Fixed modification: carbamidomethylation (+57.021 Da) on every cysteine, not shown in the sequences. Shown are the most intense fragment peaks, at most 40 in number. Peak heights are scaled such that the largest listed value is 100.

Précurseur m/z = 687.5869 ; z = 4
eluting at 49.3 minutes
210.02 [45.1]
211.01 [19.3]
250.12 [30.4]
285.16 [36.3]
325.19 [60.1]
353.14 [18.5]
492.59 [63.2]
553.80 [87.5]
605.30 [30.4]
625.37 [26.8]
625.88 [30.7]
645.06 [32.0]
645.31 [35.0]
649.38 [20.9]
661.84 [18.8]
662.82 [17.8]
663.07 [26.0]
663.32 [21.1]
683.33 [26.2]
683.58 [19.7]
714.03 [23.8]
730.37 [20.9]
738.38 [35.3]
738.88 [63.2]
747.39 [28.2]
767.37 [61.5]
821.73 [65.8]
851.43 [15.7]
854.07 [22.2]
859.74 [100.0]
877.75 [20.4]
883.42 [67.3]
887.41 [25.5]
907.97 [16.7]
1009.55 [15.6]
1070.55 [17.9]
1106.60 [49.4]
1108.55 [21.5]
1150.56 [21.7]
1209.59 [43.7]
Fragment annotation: [(285.16, "b3"), (325.19, "y6^2"), (605.30, "y11^2"), (645.06, "y22^4"), (645.31, "y22^4+i"), (649.38, "y6"), (661.84, "y12^2"), (662.82, "y23^4"), (663.07, "y23^4+i"), (663.32, "y23^4+2i"), (683.33, "precursor-NH3^4"), (683.58, "precursor-NH3^4+i"), (714.03, "y19^3"), (730.37, "y13^2"), (767.37, "y20^3"), (821.73, "y21^3"), (851.43, "y15^2"), (859.74, "y22^3"), (883.42, "y23^3"), (907.97, "y16^2"), (1070.55, "y19^2"), (1108.55, "y10"), (1150.56, "y20^2"), (1209.59, "y11")]
Potential peptides:
1. VANYCSTHLLEHITTNEDFRAAGK: 99%
Matched intensity: 59%; Protein match: Protein phosphatase 1B (PPM1B, O75688); Residues: 67-90; Stretches of unproven order: S6-H8, L10-E11, T15-D18, F19-K24

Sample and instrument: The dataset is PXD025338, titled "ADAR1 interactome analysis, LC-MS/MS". Taxon: Homo sapiens. The study examines how the E3 ubiquitin ligase SMURF2 regulates the RNA editing enzyme ADAR1p110 and its protein-protein interactions. Tagged ADAR1p110 or MYC-tagged proteins were immunoprecipitated from transduced HEK-293T cells and the co-purified proteins were identified by LC-MS/MS. Conditions of this sample: strain: HEK-293T; material: cells. Proteins were subjected to digestion with trypsin. Mass spectrometer Q Exactive, fragmentation HCD.